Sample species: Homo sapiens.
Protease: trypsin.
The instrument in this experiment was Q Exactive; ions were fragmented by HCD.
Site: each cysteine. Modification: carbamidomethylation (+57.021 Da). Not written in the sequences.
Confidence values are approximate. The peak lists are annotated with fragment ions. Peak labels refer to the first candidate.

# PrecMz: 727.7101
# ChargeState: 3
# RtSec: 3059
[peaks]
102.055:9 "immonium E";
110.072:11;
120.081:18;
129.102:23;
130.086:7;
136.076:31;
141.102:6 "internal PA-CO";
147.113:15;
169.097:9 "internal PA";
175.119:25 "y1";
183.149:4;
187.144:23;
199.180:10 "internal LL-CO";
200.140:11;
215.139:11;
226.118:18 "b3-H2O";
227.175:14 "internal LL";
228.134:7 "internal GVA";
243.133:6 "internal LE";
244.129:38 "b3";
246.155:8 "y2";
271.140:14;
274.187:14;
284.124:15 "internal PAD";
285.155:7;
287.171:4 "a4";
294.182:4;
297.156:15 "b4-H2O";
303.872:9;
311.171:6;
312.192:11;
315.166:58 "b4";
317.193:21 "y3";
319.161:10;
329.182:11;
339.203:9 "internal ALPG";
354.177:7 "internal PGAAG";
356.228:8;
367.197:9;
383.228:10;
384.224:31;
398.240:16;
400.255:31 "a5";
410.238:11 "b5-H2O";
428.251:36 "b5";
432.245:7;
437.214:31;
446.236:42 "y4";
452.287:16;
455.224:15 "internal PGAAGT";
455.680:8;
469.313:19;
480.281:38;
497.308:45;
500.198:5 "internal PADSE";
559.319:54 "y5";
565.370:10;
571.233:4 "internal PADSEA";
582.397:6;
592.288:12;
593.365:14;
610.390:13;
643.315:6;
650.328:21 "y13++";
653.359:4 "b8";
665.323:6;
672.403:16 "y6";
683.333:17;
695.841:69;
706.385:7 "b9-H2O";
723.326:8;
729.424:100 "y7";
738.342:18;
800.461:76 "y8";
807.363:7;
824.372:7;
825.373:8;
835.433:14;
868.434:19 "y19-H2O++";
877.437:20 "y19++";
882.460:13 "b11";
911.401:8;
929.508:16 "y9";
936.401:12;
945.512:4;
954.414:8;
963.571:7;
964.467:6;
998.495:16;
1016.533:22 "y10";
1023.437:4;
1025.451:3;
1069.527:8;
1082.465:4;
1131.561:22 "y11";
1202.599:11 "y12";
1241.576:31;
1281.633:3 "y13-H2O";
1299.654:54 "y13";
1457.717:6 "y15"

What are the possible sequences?
#1 SGVALPGAAGTPADSEAGLLEAAR (secure)
Apparently also in the isolation window: TLGDAYEFAVDVR (2+), giving b2 215.139, y2 274.187, y7 835.433, y8 998.495, y9 1069.527, y11 1241.576